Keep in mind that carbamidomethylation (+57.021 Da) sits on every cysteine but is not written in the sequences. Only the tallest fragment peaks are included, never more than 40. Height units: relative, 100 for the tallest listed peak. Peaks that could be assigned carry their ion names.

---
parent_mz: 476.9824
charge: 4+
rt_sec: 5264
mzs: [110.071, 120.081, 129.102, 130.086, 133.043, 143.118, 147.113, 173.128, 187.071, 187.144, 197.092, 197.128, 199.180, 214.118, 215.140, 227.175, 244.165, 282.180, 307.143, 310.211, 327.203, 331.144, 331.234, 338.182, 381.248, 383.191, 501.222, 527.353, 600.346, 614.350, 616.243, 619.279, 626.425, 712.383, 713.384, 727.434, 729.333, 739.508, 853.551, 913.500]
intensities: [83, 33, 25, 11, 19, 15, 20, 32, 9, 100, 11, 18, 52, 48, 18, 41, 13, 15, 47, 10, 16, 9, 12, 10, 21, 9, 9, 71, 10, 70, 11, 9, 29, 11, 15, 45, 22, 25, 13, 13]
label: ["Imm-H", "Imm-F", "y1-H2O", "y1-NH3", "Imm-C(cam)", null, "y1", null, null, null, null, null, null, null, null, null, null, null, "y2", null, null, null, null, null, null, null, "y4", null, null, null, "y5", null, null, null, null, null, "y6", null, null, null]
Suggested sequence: DGQVHLFEHILN(deam)GHCK [fairly high]
PTMs: deamidation on N12; Calculated mass: 1903.8999 Da; Precursor error: +0.3 ppm; Explained intensity: 27%; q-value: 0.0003; From protein: WD repeat-containing protein 43 (Wdr43, Q6ZQL4); Protein positions: 292-307; Organism: Mus musculus; Measured neutral mass: 1903.900 Da

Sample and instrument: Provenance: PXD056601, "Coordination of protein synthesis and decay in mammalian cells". Organism of origin: Mus musculus. The digest was prepared with trypsin. Run on Orbitrap Exploris 480, fragmented with HCD.